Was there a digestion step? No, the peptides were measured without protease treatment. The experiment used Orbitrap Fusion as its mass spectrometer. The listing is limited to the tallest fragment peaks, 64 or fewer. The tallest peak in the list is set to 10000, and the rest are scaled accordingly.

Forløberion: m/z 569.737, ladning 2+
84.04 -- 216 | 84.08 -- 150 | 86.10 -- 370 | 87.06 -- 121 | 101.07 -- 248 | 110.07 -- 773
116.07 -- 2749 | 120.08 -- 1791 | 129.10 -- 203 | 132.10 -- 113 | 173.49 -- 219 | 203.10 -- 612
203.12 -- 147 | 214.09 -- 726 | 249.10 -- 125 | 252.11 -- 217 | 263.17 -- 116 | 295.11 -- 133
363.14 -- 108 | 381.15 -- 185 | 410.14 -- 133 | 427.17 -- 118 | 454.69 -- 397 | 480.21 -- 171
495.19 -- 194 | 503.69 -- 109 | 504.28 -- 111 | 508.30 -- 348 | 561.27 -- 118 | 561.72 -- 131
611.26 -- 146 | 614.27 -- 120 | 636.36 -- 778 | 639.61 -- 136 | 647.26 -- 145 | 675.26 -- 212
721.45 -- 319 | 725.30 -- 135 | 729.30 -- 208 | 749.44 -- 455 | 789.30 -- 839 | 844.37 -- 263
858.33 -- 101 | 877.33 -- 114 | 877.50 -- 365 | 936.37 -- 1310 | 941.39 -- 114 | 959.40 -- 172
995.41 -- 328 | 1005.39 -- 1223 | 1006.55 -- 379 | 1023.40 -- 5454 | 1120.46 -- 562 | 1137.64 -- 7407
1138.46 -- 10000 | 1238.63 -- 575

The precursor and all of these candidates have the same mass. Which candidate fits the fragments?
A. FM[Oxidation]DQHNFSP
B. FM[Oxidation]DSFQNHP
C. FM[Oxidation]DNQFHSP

Choice A (FM[Oxidation]DQHNFSP).

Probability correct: 99%
What each peak is: 84.04 [Imm-Q-NH3], 87.06 [Imm-N], 101.07 [Imm-Q], 110.07 [Imm-H], 116.07 [y1], 120.08 [Imm-F], 203.10 [y2], 295.11 [b2], 381.15 [int DQH], 410.14 [b3], 495.19 [int DQHN], 503.69 [b8-NH3++], 611.26 [b5-CH4SO], 647.26 [a5], 675.26 [b5], 725.30 [b6-CH4SO], 789.30 [b6], 844.37 [y7], 936.37 [b7], 959.40 [b8-CH4SO], 995.41 [a8], 1005.39 [b8-H2O], 1023.40 [b8], 1138.46 [p]
Likely also present: RLTHQIQEL (2+, m/z 569.32): 132.10 [y1], 508.30 [b4], 636.36 [b5], 749.44 [b6], 877.50 [b7], 1006.55 [b8]